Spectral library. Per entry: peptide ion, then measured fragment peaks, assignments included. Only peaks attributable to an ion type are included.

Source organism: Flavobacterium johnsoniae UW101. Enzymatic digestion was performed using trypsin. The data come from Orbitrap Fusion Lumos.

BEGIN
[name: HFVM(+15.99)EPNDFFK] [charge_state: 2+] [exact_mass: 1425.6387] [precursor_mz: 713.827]
         m/z         Int.          ion
     129.102          304       y1-H2O
     130.086          156       y1-NH3
     147.113          280           y1
     257.140          799           a2
     285.135          999           b2
     294.181          250           y2
     327.130          165     int. PND
     356.207           68           a3
     366.193          227       b3-H2O
     384.203          134           b3
     441.251          167           y3
     474.198          103    int. PNDF
     531.237           85           b4
     596.282          116     b5-CH4SO
     621.270           65   int. PNDFF
     660.281          236           b5
     681.830          146 precursor-CH4SO^2
     682.331          146 precursor-CH4SO^2 iso1
     767.373          552           y6
     878.403           68       y7-H2O
     896.416          145           y7
     922.405          104     b8-CH4SO
     979.452          232     y8-CH4SO
     986.408          230           b8
    1043.453          145           y8
    1069.473           77     b9-CH4SO
    1078.520          551     y9-CH4SO
    1133.475          117           b9
    1142.517          310           y9
    1225.588          249    y10-CH4SO
    1289.591          163          y10
END
Assignment confidence: 0.99